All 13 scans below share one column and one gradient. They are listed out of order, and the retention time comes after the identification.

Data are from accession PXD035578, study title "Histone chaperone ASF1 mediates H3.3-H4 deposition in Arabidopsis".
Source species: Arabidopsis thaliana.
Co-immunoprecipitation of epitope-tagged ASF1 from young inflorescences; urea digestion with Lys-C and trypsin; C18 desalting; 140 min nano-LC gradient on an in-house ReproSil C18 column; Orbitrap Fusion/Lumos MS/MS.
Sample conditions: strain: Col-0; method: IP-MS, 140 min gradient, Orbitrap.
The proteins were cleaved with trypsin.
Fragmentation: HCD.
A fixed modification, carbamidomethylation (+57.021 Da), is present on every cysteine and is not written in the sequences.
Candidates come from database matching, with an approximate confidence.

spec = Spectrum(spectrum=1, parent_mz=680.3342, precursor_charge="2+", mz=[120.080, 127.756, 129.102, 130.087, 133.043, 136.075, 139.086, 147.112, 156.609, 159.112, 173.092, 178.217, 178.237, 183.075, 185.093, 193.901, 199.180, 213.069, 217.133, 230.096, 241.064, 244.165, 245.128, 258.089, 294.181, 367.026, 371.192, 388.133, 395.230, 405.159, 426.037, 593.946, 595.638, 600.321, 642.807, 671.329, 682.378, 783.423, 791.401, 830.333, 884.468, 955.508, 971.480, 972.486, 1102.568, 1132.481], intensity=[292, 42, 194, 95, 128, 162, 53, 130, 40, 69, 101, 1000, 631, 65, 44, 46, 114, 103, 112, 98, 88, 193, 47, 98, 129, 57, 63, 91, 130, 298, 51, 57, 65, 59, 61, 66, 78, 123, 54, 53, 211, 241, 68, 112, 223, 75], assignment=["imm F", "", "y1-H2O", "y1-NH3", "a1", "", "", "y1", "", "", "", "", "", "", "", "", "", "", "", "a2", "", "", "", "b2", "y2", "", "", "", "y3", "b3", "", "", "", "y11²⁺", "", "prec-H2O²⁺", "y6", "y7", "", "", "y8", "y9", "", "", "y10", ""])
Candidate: CPFATTSTVTFK
Conf.: near certain
Recorded at 64.3 min

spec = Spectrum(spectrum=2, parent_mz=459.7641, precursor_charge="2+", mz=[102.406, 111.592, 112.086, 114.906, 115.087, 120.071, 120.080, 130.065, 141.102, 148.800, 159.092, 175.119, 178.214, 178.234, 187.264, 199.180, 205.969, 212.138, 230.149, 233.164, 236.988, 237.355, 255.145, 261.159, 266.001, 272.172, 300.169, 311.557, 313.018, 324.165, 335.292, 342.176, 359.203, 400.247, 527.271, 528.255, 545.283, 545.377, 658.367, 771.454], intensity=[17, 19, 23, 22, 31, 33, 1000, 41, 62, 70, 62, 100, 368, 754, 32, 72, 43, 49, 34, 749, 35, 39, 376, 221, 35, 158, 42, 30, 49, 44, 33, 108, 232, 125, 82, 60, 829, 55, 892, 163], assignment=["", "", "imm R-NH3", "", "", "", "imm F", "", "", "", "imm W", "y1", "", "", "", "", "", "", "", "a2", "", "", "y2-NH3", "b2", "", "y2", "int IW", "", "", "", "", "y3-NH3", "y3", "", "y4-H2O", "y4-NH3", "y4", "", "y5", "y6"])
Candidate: FLIWSPR
Conf.: near certain
Recorded at 91.1 min

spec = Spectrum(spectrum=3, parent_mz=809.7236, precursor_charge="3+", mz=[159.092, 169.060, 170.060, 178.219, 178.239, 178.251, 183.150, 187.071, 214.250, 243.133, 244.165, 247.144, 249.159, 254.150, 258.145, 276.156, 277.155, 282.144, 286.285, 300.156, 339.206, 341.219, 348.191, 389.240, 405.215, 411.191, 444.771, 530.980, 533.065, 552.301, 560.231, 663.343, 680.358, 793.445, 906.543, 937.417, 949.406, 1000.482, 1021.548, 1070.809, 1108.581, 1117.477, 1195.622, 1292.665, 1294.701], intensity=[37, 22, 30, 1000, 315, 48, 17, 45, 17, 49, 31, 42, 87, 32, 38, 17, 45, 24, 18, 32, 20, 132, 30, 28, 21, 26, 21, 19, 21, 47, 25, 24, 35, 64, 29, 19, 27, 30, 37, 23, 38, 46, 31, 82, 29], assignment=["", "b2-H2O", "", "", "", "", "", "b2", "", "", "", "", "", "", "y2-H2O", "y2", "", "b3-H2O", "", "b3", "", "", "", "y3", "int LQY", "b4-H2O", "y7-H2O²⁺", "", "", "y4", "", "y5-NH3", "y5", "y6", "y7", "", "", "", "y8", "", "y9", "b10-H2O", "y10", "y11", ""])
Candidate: EGLEFDNSKDPSSDILQYLEK
Conf.: near certain
Recorded at 119.2 min

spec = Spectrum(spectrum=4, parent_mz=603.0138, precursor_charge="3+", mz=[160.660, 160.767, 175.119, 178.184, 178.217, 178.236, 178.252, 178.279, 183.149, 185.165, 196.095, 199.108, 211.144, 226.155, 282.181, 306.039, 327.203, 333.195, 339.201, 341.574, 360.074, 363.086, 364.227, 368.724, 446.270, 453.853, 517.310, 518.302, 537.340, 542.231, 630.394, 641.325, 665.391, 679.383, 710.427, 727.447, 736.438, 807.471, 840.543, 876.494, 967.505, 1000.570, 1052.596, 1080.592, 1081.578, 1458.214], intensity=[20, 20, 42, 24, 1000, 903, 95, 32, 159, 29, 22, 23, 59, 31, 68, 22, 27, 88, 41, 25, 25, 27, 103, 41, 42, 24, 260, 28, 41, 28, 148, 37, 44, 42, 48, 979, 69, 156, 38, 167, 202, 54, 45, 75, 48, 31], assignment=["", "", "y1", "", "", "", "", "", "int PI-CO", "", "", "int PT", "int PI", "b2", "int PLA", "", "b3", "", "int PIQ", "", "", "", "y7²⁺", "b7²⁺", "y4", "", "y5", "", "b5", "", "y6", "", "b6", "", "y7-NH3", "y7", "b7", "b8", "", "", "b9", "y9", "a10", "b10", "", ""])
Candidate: KPTPIQAACIPLALTGR
Conf.: near certain
Recorded at 88.2 min

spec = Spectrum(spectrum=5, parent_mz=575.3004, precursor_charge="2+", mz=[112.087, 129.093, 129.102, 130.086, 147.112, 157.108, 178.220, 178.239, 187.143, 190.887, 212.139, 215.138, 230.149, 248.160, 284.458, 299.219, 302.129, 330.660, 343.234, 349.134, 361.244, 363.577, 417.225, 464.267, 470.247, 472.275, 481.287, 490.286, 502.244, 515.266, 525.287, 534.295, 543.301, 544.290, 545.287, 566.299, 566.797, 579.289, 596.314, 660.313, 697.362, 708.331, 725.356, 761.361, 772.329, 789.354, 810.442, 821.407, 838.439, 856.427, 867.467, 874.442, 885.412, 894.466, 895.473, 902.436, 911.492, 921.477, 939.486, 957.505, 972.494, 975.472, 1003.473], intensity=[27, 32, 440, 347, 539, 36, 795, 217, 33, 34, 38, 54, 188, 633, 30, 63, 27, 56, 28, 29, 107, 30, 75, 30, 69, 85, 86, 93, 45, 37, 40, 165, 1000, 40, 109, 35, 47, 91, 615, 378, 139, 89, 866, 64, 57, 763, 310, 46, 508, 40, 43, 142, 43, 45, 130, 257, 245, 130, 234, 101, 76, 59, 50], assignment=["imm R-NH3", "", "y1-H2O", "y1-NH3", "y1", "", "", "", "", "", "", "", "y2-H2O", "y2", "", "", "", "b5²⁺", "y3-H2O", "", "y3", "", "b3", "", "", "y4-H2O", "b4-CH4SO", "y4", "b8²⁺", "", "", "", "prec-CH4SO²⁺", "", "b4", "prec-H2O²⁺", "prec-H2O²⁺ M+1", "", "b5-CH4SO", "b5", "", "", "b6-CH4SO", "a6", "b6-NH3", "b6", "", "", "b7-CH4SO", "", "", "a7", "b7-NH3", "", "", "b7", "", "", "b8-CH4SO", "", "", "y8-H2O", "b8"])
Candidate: RM[+15.9949]IQDELTK
Conf.: near certain
Recorded at 21.0 min

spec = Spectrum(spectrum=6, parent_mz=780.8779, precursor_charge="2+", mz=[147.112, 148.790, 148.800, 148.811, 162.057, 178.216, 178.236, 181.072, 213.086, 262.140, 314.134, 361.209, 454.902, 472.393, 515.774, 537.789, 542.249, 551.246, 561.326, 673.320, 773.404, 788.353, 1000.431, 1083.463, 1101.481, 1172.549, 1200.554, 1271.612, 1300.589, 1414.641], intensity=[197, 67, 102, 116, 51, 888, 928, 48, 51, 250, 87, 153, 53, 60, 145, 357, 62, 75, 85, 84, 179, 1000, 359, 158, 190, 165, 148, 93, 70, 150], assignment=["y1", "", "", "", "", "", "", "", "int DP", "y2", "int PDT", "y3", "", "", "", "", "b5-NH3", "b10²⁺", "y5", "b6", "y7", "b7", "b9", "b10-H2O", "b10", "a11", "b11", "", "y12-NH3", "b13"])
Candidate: SRSEVNDPDTVVDK
Conf.: near certain
Recorded at 21.0 min

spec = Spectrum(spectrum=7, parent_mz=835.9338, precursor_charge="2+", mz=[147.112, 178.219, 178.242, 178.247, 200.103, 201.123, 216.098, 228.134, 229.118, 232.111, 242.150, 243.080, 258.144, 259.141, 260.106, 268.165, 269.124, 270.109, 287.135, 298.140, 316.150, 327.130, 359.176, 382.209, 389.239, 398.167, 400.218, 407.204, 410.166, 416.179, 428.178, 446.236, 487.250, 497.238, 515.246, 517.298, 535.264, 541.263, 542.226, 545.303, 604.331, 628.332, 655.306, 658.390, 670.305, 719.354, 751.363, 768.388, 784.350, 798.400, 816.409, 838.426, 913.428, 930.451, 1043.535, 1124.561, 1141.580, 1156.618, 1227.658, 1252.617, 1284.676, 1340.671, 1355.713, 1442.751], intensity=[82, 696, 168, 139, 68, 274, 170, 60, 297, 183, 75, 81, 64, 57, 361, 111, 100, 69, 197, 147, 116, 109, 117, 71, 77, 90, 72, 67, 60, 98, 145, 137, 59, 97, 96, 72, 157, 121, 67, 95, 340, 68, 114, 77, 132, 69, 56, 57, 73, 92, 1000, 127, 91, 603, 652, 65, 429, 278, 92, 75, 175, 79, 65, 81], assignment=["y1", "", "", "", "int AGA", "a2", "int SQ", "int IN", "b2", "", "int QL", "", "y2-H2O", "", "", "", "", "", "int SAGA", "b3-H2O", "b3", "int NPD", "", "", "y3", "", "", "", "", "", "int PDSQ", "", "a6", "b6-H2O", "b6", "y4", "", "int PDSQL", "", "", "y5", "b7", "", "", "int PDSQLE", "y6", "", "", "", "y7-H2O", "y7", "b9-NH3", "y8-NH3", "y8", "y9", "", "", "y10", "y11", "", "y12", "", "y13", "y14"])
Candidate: VESAGAIINPDSQLEK
Conf.: near certain
Recorded at 63.5 min

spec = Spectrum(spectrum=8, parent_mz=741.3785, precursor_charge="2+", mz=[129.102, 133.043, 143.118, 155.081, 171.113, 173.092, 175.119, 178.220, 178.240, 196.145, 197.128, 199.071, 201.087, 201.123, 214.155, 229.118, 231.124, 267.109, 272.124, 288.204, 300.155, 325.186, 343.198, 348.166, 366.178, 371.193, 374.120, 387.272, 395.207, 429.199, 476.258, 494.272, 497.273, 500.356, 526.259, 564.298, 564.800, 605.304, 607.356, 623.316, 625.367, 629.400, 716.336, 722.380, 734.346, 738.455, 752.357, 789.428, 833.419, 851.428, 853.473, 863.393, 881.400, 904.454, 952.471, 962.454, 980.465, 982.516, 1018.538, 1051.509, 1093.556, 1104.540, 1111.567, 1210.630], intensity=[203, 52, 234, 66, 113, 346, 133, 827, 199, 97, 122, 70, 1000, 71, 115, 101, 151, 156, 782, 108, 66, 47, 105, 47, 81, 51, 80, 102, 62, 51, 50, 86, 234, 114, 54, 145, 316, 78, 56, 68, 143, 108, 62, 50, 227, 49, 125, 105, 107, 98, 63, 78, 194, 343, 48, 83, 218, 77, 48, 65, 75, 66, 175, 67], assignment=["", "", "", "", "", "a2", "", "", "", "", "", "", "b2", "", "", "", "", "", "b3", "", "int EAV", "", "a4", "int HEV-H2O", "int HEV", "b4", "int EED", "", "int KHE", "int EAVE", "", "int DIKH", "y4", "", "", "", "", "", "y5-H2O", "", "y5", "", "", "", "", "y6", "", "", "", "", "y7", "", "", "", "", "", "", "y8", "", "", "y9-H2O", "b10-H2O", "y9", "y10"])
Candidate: AEAVEEDIKHEVL
Conf.: near certain
Recorded at 63.1 min

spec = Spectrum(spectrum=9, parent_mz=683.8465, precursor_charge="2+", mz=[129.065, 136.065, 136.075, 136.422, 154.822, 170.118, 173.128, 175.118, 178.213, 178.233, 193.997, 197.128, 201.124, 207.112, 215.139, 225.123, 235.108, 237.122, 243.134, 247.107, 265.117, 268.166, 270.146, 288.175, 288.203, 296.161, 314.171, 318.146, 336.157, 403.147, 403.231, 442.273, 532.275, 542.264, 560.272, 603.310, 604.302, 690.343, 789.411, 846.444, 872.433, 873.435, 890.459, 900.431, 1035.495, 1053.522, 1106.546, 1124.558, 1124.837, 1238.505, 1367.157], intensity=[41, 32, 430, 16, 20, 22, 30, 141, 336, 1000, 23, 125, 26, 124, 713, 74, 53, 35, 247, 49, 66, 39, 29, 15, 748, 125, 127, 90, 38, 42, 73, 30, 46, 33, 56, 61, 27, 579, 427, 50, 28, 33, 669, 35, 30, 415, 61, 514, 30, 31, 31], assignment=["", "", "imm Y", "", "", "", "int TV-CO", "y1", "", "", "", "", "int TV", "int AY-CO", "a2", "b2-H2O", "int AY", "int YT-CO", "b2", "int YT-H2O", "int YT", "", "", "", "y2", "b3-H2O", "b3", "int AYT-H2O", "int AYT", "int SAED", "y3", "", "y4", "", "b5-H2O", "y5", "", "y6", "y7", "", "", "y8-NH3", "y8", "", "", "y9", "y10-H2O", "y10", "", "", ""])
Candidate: EIAYTVSAEDIR
Conf.: near certain
Recorded at 64.6 min

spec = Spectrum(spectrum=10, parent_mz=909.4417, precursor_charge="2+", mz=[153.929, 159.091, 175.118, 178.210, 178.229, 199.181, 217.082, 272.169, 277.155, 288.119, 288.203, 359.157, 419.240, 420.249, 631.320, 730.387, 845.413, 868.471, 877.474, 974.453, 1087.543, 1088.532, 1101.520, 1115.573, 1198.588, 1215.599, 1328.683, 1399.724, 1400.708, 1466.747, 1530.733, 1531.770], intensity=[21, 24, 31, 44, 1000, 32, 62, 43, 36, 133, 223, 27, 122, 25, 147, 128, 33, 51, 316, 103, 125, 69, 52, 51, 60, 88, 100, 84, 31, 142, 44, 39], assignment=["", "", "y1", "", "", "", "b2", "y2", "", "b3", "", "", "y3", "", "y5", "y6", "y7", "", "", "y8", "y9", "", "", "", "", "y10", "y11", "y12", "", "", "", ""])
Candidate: SEAMALQLEDVPDFPR
Conf.: near certain
Recorded at 109.7 min

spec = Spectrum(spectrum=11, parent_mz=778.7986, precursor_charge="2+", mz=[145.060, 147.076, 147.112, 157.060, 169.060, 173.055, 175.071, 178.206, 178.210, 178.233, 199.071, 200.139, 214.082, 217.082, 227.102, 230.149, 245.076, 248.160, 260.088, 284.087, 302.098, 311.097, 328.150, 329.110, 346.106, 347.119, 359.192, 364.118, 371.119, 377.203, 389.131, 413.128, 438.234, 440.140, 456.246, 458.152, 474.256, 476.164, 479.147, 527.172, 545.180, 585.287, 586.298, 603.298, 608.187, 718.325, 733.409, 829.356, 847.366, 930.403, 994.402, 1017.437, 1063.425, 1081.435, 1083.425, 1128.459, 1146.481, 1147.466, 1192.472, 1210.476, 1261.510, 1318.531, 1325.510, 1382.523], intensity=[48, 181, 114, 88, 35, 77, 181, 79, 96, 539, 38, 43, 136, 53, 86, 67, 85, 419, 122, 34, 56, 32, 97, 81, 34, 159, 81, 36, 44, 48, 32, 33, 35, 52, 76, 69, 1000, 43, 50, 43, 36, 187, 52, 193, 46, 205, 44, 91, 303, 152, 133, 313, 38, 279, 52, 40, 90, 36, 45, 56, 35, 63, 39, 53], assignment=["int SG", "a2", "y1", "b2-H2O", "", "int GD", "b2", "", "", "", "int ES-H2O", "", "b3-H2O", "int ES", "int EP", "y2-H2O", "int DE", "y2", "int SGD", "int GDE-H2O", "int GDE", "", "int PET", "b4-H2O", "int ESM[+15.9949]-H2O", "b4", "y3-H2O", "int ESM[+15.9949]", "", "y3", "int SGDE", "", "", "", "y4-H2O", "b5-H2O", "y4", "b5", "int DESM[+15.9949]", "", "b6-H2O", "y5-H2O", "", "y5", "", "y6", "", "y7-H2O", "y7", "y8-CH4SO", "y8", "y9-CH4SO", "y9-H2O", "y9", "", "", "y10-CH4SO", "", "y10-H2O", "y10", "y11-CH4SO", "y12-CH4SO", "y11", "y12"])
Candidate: SSGDESM[+15.9949]EDEPETK
Conf.: near certain
Recorded at 10.3 min

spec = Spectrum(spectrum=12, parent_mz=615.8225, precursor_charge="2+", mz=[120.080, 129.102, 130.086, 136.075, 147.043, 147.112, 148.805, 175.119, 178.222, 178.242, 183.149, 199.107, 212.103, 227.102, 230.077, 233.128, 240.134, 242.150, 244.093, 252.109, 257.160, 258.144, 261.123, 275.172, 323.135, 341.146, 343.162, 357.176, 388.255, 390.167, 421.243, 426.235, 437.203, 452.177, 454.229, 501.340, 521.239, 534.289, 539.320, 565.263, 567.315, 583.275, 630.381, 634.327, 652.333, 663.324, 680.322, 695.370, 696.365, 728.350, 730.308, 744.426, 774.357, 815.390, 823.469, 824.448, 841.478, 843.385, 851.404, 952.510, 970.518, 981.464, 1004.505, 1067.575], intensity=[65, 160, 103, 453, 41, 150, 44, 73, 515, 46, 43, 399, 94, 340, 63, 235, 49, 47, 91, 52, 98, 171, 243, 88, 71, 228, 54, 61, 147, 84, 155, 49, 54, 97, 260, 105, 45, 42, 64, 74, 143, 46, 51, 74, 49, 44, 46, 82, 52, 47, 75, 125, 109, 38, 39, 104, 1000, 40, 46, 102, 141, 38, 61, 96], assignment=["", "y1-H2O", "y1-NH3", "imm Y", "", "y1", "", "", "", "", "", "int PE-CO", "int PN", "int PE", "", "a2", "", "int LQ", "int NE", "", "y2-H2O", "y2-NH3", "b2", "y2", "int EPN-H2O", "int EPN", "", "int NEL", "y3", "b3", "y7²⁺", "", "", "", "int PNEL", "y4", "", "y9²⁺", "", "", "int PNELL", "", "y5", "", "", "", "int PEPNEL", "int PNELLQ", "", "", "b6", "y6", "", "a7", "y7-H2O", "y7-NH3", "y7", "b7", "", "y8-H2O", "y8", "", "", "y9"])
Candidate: YPEPNELLQK
Conf.: near certain
Recorded at 62.8 min

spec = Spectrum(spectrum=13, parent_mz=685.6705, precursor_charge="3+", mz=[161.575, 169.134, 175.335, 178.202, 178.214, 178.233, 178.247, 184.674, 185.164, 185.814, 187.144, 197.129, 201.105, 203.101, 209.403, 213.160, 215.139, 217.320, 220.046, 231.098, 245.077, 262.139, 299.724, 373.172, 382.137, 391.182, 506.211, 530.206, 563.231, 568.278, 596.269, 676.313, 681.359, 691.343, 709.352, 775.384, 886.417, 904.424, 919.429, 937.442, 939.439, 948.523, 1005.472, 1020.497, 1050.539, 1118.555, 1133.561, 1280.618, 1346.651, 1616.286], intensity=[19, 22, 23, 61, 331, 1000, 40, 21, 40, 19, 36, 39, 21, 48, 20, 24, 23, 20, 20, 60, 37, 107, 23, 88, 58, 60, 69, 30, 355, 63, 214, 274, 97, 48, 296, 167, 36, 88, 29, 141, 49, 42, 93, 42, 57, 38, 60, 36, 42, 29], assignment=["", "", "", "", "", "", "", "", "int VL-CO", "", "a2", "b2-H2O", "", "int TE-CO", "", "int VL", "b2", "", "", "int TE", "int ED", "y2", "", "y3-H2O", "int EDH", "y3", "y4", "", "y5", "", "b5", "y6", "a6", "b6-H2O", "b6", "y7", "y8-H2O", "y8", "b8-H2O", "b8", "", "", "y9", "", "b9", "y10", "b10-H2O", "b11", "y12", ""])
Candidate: LTEDHIPMLTEVLGDEDK
Conf.: near certain
Recorded at 109.1 min